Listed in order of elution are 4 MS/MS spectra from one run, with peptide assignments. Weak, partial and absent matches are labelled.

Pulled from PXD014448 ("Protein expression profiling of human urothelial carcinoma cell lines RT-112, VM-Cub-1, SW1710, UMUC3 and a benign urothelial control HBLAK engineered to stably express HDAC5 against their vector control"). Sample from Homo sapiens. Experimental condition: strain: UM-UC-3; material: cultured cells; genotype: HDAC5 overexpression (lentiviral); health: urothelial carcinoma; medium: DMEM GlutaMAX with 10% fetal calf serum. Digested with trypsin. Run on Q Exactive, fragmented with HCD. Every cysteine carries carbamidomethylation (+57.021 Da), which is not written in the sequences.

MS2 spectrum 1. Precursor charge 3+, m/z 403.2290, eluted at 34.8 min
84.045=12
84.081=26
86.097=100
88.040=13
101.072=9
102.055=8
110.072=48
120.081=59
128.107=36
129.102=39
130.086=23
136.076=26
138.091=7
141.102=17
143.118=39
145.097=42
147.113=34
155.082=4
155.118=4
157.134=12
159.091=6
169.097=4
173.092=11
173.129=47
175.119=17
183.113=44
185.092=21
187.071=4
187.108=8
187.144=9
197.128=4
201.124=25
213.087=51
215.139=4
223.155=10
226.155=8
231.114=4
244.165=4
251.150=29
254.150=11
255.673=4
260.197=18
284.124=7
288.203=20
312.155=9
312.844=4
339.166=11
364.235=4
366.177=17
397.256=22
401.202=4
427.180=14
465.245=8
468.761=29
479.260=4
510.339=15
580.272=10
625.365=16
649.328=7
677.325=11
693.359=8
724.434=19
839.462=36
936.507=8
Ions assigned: 147.11 [y1 +K] | 260.20 [y2 +L] | 397.26 [y3 +H] | 510.34 [y4 +L] | 255.67 [y4^2] | 625.37 [y5 +D] | 724.43 [y6 +V] | 839.46 [y7 +D] | 936.51 [y8 +P] | 468.76 [y8^2] | 312.84 [y8^3] | 201.12 [b2 +VT] | 129.10 [y1-H2O] | 130.09 [y1-NH3] | 183.11 [b2-H2O] | 254.15 [b3-H2O] | 173.13 [a2] | 244.17 [a3] | 141.10 [internal AP-CO] | 145.10 [internal TA-CO] | 155.08 [internal TA-H2O] | 169.10 [internal AP] | 173.09 [internal TA] | 185.09 [internal PD-CO] | 213.09 [internal PD] | 223.16 [internal LH-CO] | 251.15 [internal LH] | 284.12 [internal APD] | 312.16 [internal PDV] | 364.24 [internal LHL] | 366.18 [internal DLH] | 427.18 [internal PDVD] | 465.25 [internal VDLH] | 479.26 [internal DLHL] | 677.33 [internal PDVDLH] | 84.08 [immonium K-NH3] | 86.10 [immonium L/I] | 88.04 [immonium D] | 110.07 [immonium H]
Potential peptides:
- VTAPDVDLHLK, 0.99
Modified residues: none; Monoisotopic mass: 1206.6608 Da; Neutral mass: 1206.665 Da

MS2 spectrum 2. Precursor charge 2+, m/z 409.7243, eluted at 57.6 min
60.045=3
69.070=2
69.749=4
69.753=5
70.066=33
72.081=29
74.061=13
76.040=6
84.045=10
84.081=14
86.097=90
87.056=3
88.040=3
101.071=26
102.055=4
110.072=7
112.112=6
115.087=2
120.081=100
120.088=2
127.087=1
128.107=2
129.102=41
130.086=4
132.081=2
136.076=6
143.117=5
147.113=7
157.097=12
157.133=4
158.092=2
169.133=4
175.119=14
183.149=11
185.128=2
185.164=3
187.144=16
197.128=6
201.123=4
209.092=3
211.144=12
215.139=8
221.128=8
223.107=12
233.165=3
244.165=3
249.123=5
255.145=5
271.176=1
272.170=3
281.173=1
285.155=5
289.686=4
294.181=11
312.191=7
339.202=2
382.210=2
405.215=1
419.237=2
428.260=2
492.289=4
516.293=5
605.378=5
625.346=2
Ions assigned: 76.04 [y1 +G] | 223.11 [y2 +F] | 157.10 [b2 +GV] | 285.16 [b3 +Q] | 382.21 [b4 +P] | 129.10 [a2] | 183.15 [internal PL-CO] | 187.14 [internal LT-CO] | 197.13 [internal LT-H2O] | 211.14 [internal PL] | 215.14 [internal LT] | 221.13 [internal TF-CO] | 249.12 [internal TF] | 294.18 [internal PLT-H2O] | 312.19 [internal PLT] | 339.20 [internal QPL] | 70.07 [immonium P] | 72.08 [immonium V] | 74.06 [immonium T] | 84.05 [immonium Q-NH3] | 86.10 [immonium L/I] | 101.07 [immonium Q] | 120.08 [immonium F]
Potential peptides:
- GVQPLTFG, 0.35
Neutral mass: 817.434 Da

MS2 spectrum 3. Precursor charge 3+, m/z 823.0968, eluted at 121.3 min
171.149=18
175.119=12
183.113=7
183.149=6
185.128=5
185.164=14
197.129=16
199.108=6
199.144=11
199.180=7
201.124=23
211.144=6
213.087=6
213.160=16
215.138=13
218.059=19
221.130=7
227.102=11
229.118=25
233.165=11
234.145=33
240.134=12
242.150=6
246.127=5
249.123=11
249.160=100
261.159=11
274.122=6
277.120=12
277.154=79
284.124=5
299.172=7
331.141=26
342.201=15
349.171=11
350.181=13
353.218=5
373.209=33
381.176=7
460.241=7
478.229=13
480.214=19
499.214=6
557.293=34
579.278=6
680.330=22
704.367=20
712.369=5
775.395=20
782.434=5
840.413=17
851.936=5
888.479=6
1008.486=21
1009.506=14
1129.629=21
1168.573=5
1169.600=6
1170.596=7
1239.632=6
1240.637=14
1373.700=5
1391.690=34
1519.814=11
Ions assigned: 234.15 [y2 +SK] | 349.17 [y3 +D] | 480.21 [y4 +M] | 579.28 [y5 +V] | 680.33 [y6 +T] | 1391.69 [y12] | 277.15 [b2 +YL] | 775.40 [y7-H2O] | 888.48 [y8-H2O] | 1373.70 [y12-H2O] | 249.16 [a2] | 331.14 [internal LGC] | 342.20 [internal LVE] | 712.37 [internal PLCDLL]
Potential peptides:
- YLVELGCIKPLCDLLTVMDSK, 0.90
Modified residues: only the fixed ones; Monoisotopic mass: 2466.2572 Da; Neutral mass: 2466.269 Da

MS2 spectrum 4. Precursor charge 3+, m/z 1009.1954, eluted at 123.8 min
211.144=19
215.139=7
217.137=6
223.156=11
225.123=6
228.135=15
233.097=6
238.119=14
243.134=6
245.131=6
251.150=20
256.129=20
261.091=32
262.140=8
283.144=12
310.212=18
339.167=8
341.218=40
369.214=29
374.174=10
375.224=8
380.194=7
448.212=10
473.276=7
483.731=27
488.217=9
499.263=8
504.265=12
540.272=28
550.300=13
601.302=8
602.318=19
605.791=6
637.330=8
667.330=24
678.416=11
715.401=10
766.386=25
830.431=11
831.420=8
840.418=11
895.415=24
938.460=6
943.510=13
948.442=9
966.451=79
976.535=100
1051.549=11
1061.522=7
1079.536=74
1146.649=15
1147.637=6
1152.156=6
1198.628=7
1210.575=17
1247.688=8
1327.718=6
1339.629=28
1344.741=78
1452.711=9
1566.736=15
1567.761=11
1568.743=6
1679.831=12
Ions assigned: 262.14 [y2 +DK] | 375.22 [y3 +L] | 504.27 [y4 +E] | 667.33 [y5 +Y] | 976.54 [y8 +PIV] | 1146.65 [y10 +GI] | 1247.69 [y11 +T] | 1344.74 [y12 +P] | 1327.72 [y12-NH3] | 238.12 [internal PTG-H2O] | 256.13 [internal PTG] | 310.21 [internal PIV] | 341.22 [internal LNL] | 369.21 [internal LPTG] | 473.28 [internal PIVY] | 602.32 [internal PIVYE] | 715.40 [internal PIVYEL]
Potential peptides:
- HVEGLSEEAIM[+15.9949]ELNLPTGIPIVYELDK, 0.90
Modified residues: oxidation on M11; Monoisotopic mass: 3024.5366 Da; Neutral mass: 3024.564 Da